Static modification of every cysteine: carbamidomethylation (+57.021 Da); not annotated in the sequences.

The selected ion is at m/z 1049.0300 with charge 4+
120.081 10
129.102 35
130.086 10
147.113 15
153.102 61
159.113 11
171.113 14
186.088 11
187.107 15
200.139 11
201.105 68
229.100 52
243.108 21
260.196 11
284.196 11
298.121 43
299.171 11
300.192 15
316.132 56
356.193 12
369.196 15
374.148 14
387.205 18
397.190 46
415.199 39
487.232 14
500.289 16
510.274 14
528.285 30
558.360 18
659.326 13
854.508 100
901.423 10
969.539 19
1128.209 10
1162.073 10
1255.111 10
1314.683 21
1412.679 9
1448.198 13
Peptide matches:
- LGIPMSVLMGANIASEVADEKFCETTIGCKDPAQGQLLK at M+1 [strong]
PTMs: only the fixed ones
Chemical formula: C180H299N47O59S4
Calculated mass: 4191.0724 Da
Backbone bonds with an ion: 13 of 38
Protein match: Glycerol-3-phosphate dehydrogenase [NAD(+)], cytoplasmic (GPD1, P21695)
Protein positions: 140-178
Precursor neutral mass: 4192.091 Da (M+1 peak)
Order not shown by the fragments: L1-G2, P4-I13, S15-V17, A18-D19, E20-T25, T26-I27, G28-K30, P32-Q34, G35-L37
Marked peaks:
mz,ion
147.113,y1
260.196,y2
558.360,y5
854.508,y8
969.539,y9
1314.683,y12
510.274,y14(3+)
1162.073,y20(2+)
1255.111,y22(2+)
1412.679,y25(2+)
1448.198,y26(2+)
171.113,b2
284.196,b3
129.102,y1-H2O
130.086,y1-NH3
153.102,b2-H2O
243.108,int(GAN)
298.121,int(PMS-H2O)
299.171,int(ANI)
300.192,int(SVL)
316.132,int(PMS)
356.193,int(GANI)
374.148,int(MGAN)
415.199,int(PMSV)
528.285,int(PMSVL)
659.326,int(PMSVLM)
120.081,imm F

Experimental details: The sample under study is from Homo sapiens. Conditions of this sample: material: tumor-near breast tissue section; clinical group: breast adenocarcinoma; method: label-free LC-MS/MS, Q Exactive. The peptides come from proteins digested with trypsin. The method of fragmentation was HCD.